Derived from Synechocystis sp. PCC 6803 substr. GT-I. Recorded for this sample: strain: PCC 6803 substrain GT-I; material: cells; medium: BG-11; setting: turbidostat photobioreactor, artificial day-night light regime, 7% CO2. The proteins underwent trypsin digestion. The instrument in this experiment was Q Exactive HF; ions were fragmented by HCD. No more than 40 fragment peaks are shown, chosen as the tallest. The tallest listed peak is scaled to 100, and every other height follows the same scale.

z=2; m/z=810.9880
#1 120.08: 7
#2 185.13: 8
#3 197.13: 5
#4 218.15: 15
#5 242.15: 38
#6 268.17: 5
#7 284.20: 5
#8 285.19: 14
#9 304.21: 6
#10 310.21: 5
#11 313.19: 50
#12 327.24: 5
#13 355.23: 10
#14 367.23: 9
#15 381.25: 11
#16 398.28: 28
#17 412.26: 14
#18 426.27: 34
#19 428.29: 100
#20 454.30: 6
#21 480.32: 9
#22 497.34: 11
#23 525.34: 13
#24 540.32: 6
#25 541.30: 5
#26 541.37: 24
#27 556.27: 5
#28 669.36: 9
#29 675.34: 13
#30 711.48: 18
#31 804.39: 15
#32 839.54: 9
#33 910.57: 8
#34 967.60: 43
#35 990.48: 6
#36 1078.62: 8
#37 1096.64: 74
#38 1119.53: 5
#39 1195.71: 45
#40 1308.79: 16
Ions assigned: internal LA = 185.13, y2 = 218.15, b3 = 242.15, internal ALV = 284.20, a4 = 285.19, b4 = 313.19, internal GLAL = 355.23, internal GLLP = 381.25, a5 = 398.28, internal QGLL = 412.26, b5 = 426.27, y4 = 428.29, a6 = 497.34, b6 = 525.34, y5 = 541.37, y7 = 711.48, y8 = 839.54, y9 = 910.57, y10 = 967.60, y11-H2O = 1078.62, y11 = 1096.64, y12 = 1195.71, y13 = 1308.79
Sequences that fit:
* AGLALVEGAQGLLPLAK (confidence 0.99)
PTMs: none
Intensity explained: 83%
Source protein: Uracil phosphoribosyltransferase (upp, P72753)
Location: 85-101
Measured neutral mass: 1619.961 Da
Order taken from the database: A1-L3, G11-L12, P14-L15, A16-K17